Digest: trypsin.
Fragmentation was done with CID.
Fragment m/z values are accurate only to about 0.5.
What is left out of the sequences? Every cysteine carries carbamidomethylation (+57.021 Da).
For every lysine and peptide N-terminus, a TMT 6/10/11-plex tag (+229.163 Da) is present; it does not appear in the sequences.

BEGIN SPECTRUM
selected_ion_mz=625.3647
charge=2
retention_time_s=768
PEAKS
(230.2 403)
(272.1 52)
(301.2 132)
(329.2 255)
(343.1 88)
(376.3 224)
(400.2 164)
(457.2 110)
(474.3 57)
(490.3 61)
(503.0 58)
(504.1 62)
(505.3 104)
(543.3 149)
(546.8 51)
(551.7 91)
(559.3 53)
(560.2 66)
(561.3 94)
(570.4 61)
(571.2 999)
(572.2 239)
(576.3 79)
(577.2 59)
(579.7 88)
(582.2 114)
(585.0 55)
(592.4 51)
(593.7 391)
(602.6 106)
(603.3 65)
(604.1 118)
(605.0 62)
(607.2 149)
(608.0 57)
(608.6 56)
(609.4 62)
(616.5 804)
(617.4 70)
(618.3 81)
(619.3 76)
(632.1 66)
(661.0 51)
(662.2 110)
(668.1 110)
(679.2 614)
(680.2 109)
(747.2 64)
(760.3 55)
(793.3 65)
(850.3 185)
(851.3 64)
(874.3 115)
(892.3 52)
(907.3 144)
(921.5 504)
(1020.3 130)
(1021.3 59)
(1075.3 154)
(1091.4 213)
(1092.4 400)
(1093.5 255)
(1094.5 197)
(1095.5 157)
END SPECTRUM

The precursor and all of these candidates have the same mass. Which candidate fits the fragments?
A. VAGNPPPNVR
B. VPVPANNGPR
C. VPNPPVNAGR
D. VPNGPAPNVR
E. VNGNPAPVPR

A, VAGNPPPNVR.

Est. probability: 99%
Fragment matches: 582.2 = y5; 679.2 = y6; 793.3 = y7; 850.3 = y8; 921.5 = y9; 329.2 = b1; 400.2 = b2; 457.2 = b3; 571.2 = b4; 1075.3 = b9; 662.2 = y6-NH3; 747.2 = b6-H2O; 301.2 = a1; 543.3 = a4; 616.5 = precursor-H2O 2+; 572.2 = b4 M+1; 680.2 = y6 M+1; 851.3 = y8 M+1